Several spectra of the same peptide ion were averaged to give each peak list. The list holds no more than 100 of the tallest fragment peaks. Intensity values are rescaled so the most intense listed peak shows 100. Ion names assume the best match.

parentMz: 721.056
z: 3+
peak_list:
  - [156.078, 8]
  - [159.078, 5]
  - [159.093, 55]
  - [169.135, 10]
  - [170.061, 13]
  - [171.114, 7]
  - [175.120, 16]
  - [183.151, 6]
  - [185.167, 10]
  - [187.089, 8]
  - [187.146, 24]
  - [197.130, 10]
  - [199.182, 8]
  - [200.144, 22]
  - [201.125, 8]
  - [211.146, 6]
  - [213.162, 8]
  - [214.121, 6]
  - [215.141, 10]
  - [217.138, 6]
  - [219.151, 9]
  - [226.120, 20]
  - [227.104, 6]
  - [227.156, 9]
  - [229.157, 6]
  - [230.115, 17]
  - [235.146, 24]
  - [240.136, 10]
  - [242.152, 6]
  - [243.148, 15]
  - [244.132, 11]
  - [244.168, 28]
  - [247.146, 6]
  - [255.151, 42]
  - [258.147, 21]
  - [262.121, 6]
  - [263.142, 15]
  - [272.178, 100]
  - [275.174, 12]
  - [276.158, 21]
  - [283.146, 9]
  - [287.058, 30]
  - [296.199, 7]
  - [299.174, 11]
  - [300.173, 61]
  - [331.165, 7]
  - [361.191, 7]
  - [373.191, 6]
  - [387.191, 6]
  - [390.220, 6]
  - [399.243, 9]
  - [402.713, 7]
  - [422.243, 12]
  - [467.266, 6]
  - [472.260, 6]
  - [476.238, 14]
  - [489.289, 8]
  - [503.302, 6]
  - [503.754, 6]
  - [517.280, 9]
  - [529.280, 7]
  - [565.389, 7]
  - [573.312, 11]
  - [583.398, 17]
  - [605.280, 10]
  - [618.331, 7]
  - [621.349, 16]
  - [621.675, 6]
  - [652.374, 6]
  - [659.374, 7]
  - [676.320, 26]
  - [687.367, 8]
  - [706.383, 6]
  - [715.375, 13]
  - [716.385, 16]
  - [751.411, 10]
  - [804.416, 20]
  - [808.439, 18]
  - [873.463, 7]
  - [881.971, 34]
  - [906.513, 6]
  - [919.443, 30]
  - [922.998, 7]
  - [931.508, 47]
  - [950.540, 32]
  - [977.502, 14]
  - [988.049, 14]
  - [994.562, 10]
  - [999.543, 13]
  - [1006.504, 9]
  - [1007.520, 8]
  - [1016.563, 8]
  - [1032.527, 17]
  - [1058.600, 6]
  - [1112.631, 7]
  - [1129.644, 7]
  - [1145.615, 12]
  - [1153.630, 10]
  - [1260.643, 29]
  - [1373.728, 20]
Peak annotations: 276.16 y2 | 476.24 y4 | 605.28 y5 | 676.32 y6 | 804.42 y7 | 402.71 y7^2+ | 919.44 y8 | 1032.53 y9 | 1145.62 y10 | 573.31 y10^2+ | 1260.64 y11 | 1373.73 y12 | 687.37 y12^2+ | 751.41 y13^2+ | 808.44 y14^2+ | 881.97 y15^2+ | 931.51 y16^2+ | 621.35 y16^3+ | 988.05 y17^2+ | 300.17 b2 | 399.24 b3 | 1016.56 b8 | 1129.64 b9 | 258.15 y2-H2O | 387.19 y3-H2O | 873.46 y15-NH3^2+ | 923.00 y16-NH3^2+ | 999.54 b8-NH3 | 1112.63 b9-NH3 | 272.18 a2 | 185.17 internal LV-CO | 200.14 internal KA | 213.16 internal LV | 219.15 internal VF-CO | 243.15 internal NK | 244.13 internal DK | 247.15 internal VF | 262.12 internal FN | 361.19 internal VFN | 390.22 internal FNK | 489.29 internal VFNK | 503.30 internal FNKI | 159.09 immonium W | 621.68 y16^3+ 13C
Proposed sequence: WLVFNKIDLLDKAEAEEK (very strong, 99%)
Molecular formula: C100H157N23O30
Monoisotopic mass: 2160.1467 Da
Explained intensity: 55%
Stretches of unproven order: A15-E16, E17-K18

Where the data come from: Organism of origin: Escherichia coli. MS/MS fragmentation: HCD.